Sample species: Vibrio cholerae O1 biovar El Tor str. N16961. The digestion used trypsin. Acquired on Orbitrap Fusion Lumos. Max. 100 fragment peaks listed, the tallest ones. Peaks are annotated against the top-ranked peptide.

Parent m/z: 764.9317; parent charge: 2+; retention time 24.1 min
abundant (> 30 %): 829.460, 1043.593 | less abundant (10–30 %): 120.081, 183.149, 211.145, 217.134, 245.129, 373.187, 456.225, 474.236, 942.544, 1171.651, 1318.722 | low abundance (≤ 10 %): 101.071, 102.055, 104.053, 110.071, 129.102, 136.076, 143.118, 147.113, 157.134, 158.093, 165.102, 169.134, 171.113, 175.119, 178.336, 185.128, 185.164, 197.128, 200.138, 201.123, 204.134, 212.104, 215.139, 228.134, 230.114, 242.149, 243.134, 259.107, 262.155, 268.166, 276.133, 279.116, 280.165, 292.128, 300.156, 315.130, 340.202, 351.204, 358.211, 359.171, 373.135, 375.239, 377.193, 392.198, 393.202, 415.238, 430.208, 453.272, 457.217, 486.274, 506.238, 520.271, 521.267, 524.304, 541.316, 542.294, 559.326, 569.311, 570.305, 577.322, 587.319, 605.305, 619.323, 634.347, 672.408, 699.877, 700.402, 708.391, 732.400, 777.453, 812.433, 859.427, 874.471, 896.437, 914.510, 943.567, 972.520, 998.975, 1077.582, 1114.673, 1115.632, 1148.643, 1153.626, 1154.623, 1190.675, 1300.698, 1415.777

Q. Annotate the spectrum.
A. 175.12 is y1+; 377.19 is y3+; 506.24 is y4+; 619.32 is y5+; 732.40 is y6+; 829.46 is y7+; 415.24 is y7++; 942.54 is y8+; 1043.59 is y9+; 1171.65 is y10+; 1318.72 is y11+; 1415.78 is y12+; 708.39 is y12++; 211.15 is b2+; 358.21 is b3+; 486.27 is b4+; 587.32 is b5+; 700.40 is b6+; 158.09 is y1-NH3+; 812.43 is y7-NH3+; 1154.62 is y10-NH3+; 577.32 is y10-H2O++; 1300.70 is y11-H2O+; 699.88 is y12-NH3++; 340.20 is b3-H2O+; 569.31 is b5-H2O+; 183.15 is a2+; 559.33 is a5+; 672.41 is a6+; 197.13 is int. TL-H2O; 212.10 is int. QT-H2O; 215.14 is int. TL; 217.13 is int. PF-CO; 230.11 is int. QT; 243.13 is int. IE; 245.13 is int. PF; 276.13 is int. FQ; 373.19 is int. PFQ; 453.27 is int. PLIE; 474.24 is int. PFQT; 101.07 is immonium Q; 102.06 is immonium E; 104.05 is immonium M; 120.08 is immonium F

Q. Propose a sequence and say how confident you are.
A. IPFQTLPLIEAMR, 0.99

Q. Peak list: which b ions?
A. b2, b3, b4, b5 and b6.

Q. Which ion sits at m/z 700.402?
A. You are looking at b6+ at m/z 700.402, which corresponds to the first 6 residues (IPFQTL), charge 1+.